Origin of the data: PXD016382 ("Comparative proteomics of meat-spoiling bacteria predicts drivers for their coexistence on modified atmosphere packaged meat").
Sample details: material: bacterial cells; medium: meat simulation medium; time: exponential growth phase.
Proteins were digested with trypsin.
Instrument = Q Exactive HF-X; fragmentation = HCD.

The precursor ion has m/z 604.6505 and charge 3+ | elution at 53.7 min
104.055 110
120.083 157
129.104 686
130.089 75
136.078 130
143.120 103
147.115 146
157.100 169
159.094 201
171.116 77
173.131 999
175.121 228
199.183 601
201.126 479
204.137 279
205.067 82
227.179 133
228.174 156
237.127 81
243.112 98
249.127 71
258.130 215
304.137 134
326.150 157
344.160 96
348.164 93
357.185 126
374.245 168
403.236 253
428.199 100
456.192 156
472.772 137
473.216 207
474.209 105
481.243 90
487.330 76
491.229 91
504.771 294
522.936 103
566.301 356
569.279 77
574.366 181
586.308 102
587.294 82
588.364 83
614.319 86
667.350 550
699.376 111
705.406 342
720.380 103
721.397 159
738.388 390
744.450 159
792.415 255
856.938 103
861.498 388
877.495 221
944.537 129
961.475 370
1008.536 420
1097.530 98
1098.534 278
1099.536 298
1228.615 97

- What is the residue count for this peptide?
  16 residues long.

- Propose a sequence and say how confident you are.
  VGAEVKDFDIATYIDR
Confidence: near certain
Next best: none found

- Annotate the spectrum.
  175.12 is y1 +R | 403.24 is y3 +ID | 566.30 is y4 +Y | 667.35 is y5 +T | 738.39 is y6 +A | 856.94 is y15²⁺ | 157.10 is b2 +VG | 357.19 is b4 +AE | 699.38 is b7 +VKD | 961.48 is b9 +FD | 481.24 is b9²⁺ | 720.38 is y6-H2O | 129.10 is a2 | 120.08 is F immonium | 136.08 is Y immonium
Likely also present: SIM[+15.9949]GVMSLGIGK [z=2] - 147.12 is y1 | 201.13 is b2 | 204.14 is y2 | 348.16 is b3 | 374.25 is y4 | 487.33 is y5 | 574.37 is y6 | 705.41 is y7 | 861.50 is y9 | 1008.54 is y10